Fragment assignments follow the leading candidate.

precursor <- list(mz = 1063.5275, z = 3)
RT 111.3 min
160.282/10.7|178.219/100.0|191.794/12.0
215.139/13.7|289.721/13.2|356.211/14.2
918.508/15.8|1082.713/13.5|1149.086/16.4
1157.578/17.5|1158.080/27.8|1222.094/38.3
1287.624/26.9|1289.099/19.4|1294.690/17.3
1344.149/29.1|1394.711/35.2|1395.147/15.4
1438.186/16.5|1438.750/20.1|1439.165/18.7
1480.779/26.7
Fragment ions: y11 1294.690, y13 1480.779, y16++ 918.508, y20++ 1157.578, y21++ 1222.094, y22++ 1287.624, y23++ 1344.149, y24++ 1394.711, y25++ 1438.186, y20-NH3++ 1149.086, a2 215.139, y20++ 13C 1158.080
Proposed peptide: EIASTLMESEMMEILSVLAK(+114.04)GDHSPVTR - probable
Mods: a diglycine remnant of ubiquitin on K20 | Calculated monoisotopic mass: 3187.5563 Da | Intensity explained: 54% | Cleavages seen: 9 of 27 | Protein's organism: Homo sapiens | Neutral mass: 3187.561 Da | Order taken from the database: E1-A3, S9-M12, E13-L15, S16-V17, L18-R28

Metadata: Organism: Homo sapiens. Sample conditions: strain: HEK293T; material: cells; genotype: mysterin RING finger mutant (H4014N) overexpression; extract: K-ε-GG ubiquitin remnant peptide enrichment. The proteins had been digested by trypsin. These are HCD spectra acquired on Orbitrap Fusion Lumos.